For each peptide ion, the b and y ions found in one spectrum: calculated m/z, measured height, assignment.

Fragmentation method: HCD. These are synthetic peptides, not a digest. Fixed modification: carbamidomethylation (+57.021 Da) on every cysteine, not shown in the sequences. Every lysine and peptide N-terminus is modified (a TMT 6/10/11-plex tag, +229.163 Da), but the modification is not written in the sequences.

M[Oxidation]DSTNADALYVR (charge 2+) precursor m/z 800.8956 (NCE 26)
175.119 ; intensité 23 = y1
274.187 ; intensité 4 = y2
377.206 ; intensité 9 = b1
437.251 ; intensité 5 = y3
492.233 ; intensité 24 = b2
550.335 ; intensité 3 = y4
579.265 ; intensité 2 = b3
621.372 ; intensité 100 = y5
736.399 ; intensité 6 = y6
865.392 ; intensité 3 = b6
921.479 ; intensité 9 = y8
980.419 ; intensité 54 = b7
1022.527 ; intensité 5 = y9
1051.456 ; intensité 9 = b8
1109.559 ; intensité 33 = y10
1164.540 ; intensité 10 = b9
1224.585 ; intensité 13 = y11
1327.604 ; intensité 4 = b10
1426.672 ; intensité 8 = b11

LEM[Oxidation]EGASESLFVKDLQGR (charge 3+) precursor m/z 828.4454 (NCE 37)
175.119 ; intensité 22 = y1
232.140 ; intensité 15 = y2
343.254 ; intensité 40 = b1
360.199 ; intensité 8 = y3
472.297 ; intensité 40 = b2
473.283 ; intensité 100 = y4
522.822 ; intensité 8 = y7^2
588.310 ; intensité 22 = y5
596.356 ; intensité 25 = y8^2
619.332 ; intensité 6 = b3
652.898 ; intensité 10 = y9^2
696.414 ; intensité 35 = y10^2
748.375 ; intensité 7 = b4
760.935 ; intensité 11 = y11^2
804.451 ; intensité 10 = y12^2
805.396 ; intensité 8 = b5
868.481 ; intensité 31 = y14^2
876.433 ; intensité 10 = b6
933.002 ; intensité 15 = y15^2
945.568 ; intensité 13 = y6
948.513 ; intensité 5 = b13^2
1044.636 ; intensité 16 = y7
1155.109 ; intensité 5 = b17^2
1191.705 ; intensité 18 = y8
1304.789 ; intensité 9 = y9

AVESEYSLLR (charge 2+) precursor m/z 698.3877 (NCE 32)
175.119 ; intensité 100 = y1
288.203 ; intensité 8 = y2
301.207 ; intensité 63 = b1
400.276 ; intensité 33 = b2
401.287 ; intensité 9 = y3
488.319 ; intensité 6 = y4
498.753 ; intensité 2 = y8^2
529.318 ; intensité 46 = b3
616.350 ; intensité 17 = b4
651.382 ; intensité 49 = y5
745.393 ; intensité 83 = b5
780.425 ; intensité 6 = y6
867.457 ; intensité 51 = y7
908.456 ; intensité 36 = b6
995.488 ; intensité 76 = b7
996.500 ; intensité 62 = y8
1095.568 ; intensité 53 = y9
1108.572 ; intensité 44 = b8
1221.656 ; intensité 38 = b9

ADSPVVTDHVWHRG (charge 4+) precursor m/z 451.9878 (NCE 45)
232.140 ; intensité 12 = y2
301.207 ; intensité 16 = b1
369.199 ; intensité 18 = y3
396.207 ; intensité 10 = y6^2
416.234 ; intensité 95 = b2
453.720 ; intensité 1 = y7^2
503.266 ; intensité 100 = b3
555.279 ; intensité 53 = y4
600.319 ; intensité 2 = b4
654.347 ; intensité 29 = y5
699.387 ; intensité 2 = b5
791.406 ; intensité 11 = y6
906.433 ; intensité 6 = y7
1007.481 ; intensité 3 = y8